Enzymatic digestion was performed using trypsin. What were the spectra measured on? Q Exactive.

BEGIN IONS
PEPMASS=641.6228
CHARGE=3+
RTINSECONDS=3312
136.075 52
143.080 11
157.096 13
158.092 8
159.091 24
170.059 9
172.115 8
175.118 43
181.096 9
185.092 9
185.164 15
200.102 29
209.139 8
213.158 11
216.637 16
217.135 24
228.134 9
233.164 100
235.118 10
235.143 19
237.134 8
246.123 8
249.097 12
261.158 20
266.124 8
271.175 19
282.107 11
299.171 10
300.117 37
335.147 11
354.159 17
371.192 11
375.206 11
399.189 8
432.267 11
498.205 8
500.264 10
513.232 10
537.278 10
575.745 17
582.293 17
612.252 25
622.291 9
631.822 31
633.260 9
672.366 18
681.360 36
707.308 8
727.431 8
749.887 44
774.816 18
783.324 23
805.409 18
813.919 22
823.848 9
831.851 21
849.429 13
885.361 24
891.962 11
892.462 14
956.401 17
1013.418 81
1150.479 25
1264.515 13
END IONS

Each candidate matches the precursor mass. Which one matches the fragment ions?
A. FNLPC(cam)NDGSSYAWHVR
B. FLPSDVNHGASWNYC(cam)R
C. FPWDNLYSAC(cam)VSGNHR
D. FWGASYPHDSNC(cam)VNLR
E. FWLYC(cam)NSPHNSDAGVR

B, namely FLPSDVNHGASWNYC(cam)R.

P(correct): 99%
Fragment matches: 175.118 = y1, 335.147 = y2, 498.205 = y3, 612.252 = y4, 885.361 = y6, 956.401 = y7, 1013.418 = y8, 1150.479 = y9, 575.745 = y9++, 1264.515 = y10, 783.324 = y13++, 831.851 = y14++, 261.158 = b2, 158.092 = y1-NH3, 774.816 = y13-NH3++, 233.164 = a2, 157.096 = internal-PS-CO, 185.092 = internal-PS, 266.124 = internal-HGA, 282.107 = internal-PSD-H2O, 300.117 = internal-PSD, 136.075 = imm(Y), 159.091 = imm(W)